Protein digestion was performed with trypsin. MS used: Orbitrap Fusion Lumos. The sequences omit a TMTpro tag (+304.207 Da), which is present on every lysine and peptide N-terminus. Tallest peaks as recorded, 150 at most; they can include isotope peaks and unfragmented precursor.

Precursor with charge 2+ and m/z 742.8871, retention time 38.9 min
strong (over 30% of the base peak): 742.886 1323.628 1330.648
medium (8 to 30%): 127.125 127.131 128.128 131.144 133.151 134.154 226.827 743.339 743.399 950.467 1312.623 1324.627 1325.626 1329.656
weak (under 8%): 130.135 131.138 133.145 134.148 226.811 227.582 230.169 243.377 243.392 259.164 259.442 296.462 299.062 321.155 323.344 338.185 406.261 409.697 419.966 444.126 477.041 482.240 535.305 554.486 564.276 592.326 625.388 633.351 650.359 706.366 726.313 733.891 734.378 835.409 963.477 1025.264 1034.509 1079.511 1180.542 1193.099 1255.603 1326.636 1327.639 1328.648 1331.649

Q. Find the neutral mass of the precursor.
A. That works out to 1483.760 Da: (m/z − 1.00728) × 2.

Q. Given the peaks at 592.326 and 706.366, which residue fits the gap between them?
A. The peaks are 114.040 apart, matching asparagine (N) with residue mass 114.043.

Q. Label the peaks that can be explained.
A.
127.125 → reporter
127.131 → reporter
128.128 → reporter
130.135 → reporter
131.138 → reporter
131.144 → reporter
133.145 → reporter
133.151 → reporter
134.148 → reporter
134.154 → reporter
321.155 → y2-NH3
338.185 → y2
406.261 → b1
535.305 → b2
592.326 → b3
650.359 → y5
706.366 → b4
733.891 → precursor-H2O^2
734.378 → precursor-NH3^2
742.886 → precursor^2
835.409 → b5
950.467 → y8
963.477 → b6
1034.509 → b7
1079.511 → y9

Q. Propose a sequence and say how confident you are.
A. {"TEGNEQAIYR": "99%"}

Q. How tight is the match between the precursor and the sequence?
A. Theory gives m/z 742.8869; the error is then +0.3 ppm.

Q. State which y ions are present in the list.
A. y2, y5, y8 and y9.